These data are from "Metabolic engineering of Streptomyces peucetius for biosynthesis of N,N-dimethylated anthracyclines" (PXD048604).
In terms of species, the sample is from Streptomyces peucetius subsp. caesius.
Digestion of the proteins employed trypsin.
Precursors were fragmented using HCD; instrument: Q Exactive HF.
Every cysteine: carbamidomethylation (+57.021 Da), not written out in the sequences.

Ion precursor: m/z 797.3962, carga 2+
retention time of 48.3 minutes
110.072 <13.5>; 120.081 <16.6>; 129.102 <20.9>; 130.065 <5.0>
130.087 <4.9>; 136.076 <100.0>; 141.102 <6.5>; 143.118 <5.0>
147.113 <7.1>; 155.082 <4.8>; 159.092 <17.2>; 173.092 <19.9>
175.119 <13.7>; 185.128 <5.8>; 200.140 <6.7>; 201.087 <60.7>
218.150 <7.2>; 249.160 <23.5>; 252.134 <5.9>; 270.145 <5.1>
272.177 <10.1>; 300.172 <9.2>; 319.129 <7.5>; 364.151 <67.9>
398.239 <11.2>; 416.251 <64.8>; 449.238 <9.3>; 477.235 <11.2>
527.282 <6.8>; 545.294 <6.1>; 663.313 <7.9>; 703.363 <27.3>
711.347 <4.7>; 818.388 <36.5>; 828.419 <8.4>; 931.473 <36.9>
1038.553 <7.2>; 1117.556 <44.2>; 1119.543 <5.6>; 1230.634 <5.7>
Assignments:
y1 +K 147.11
y2 +A 218.15
y4 +PT 416.25
y5 +E 545.29
y7 +GT 703.36
y8 +D 818.39
y9 +I 931.47
y10 +W 1117.56
y11 +I 1230.63
b2 +AE 201.09
b3 +Y 364.15
b4 +I 477.24
b5 +W 663.31
y1-H2O 129.10
y1-NH3 130.09
y2-H2O 200.14
y4-H2O 398.24
y5-H2O 527.28
a2 173.09
a4 449.24
internal PTA-H2O 252.13
internal PTA 270.15
internal IW-CO 272.18
internal IW 300.17
immonium Y 136.08
immonium W 159.09
Match: AEYIWIDGTEPTAK
Chance of being right: 0.99
Modified residues: none; Chemical formula: C73H108N16O24; Bond coverage: 10 of 13; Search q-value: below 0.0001; Protein: Glutamine synthetase (OGH68_09730, A0ABY6I683); Location: 5-18; Taxon: Streptomyces peucetius